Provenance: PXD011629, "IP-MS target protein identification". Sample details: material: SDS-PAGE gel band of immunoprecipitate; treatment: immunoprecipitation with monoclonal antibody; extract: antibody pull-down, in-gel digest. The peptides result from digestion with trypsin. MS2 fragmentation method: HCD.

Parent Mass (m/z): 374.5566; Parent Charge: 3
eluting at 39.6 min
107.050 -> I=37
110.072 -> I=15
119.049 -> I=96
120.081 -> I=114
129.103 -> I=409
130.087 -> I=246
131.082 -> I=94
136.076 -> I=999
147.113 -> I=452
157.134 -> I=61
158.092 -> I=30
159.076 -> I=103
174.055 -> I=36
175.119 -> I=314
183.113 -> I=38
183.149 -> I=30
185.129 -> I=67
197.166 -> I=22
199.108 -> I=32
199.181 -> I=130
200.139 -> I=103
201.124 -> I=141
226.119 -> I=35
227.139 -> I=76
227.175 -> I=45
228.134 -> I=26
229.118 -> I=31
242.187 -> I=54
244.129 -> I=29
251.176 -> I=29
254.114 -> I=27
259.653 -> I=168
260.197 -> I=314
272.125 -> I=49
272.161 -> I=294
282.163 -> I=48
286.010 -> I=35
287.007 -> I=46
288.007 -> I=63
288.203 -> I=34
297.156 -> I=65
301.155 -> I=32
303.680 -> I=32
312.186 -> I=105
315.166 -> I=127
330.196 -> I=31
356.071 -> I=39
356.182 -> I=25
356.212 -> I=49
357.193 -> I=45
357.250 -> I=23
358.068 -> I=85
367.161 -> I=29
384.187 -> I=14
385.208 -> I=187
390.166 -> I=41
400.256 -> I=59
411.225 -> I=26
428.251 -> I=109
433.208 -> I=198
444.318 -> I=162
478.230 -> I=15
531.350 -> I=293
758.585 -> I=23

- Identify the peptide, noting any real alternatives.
  AKDLYSALIK
Match probability: 99%
Could also be: -

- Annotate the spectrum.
    147.113 y1 +K
  260.197 y2 +I
  444.318 y4 +AL
  531.350 y5 +S
  200.139 b2 +AK
  315.166 b3 +D
  428.251 b4 +L
  129.103 y1-H2O
  130.087 y1-NH3
  242.187 y2-H2O
  183.113 b2-NH3
  297.156 b3-H2O
  411.225 b4-NH3
  400.256 a4
  131.082 SA-CO internal
  157.134 AL-CO internal
  159.076 SA internal
  185.129 AL internal
  199.181 LI-CO internal
  201.124 DL-CO internal
  227.175 LI internal
  229.118 DL internal
  244.129 KD internal
  272.161 SAL internal
  136.076 imm(Y)

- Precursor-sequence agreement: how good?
  Calculated m/z: 374.5570; error: -1.1 ppm.

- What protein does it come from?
  CAAX prenyl protease 1 homolog (ZMPSTE24, O75844, Homo sapiens), residues 428 to 437.

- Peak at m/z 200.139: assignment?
  m/z 200.139 is labelled b2, which refers to the first 2 residues (AK), charge 1+.

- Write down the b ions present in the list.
  b2, b3 and b4.